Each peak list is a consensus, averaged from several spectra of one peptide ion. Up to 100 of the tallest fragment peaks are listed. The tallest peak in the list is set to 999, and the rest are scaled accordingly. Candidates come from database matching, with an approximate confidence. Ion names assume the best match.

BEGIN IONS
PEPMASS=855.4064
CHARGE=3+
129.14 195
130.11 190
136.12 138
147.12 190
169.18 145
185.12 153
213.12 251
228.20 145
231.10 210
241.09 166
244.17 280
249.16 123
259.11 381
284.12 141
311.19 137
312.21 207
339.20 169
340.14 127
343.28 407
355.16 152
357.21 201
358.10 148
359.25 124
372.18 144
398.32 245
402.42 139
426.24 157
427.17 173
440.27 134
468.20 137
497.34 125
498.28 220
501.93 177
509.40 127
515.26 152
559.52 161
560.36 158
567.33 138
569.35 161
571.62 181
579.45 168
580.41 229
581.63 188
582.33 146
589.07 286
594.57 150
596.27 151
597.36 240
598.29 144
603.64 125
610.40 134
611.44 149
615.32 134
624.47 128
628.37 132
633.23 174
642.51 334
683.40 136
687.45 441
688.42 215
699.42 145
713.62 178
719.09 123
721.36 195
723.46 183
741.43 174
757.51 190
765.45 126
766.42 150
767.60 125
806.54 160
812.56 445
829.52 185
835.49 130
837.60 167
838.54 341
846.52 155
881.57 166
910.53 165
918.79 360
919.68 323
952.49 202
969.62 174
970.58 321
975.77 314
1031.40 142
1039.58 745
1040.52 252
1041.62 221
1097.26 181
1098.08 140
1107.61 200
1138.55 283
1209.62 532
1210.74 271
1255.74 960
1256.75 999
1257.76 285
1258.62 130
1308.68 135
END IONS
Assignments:
- 147.12: y1+
- 284.12: y2+
- 398.32: y4+
- 497.34: y5+
- 721.36: y7+
- 952.49: y9+
- 1039.58: y10+
- 1138.55: y11+
- 1308.68: y13+
- 719.09: y14++
- 918.79: y18++
- 975.77: y19++
- 1097.26: y21++
- 812.56: y23+++
- 259.11: b2+
- 372.18: b3+
- 615.32: b5+
- 1256.75: b11+
- 129.14: y1-H2O+
- 241.09: b2-H2O+
- 597.36: b5-H2O+
- 1209.62: y12+ or b23++
- 1040.52: y10+ M+1
- 1257.76: b11+ M+1
Candidates, best first:
  EEINELGLDDQVAVSAC(cam)SHVGGHK, probability 99%
Modified residues: carbamidomethylation on C17; Chemical formula: C106H170N32O40S; Calculated monoisotopic mass: 2563.1973 Da; Explained intensity: 32%; Cleavages seen: 15 of 23; Order taken from the database: N4-E5, G7-D10, V12-A13, A16-C17, S18-H19

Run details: Material from Zea mays was analysed. Fragmentation was carried out by HCD. Fragments were measured at unit resolution, so match them within 0.5 m/z.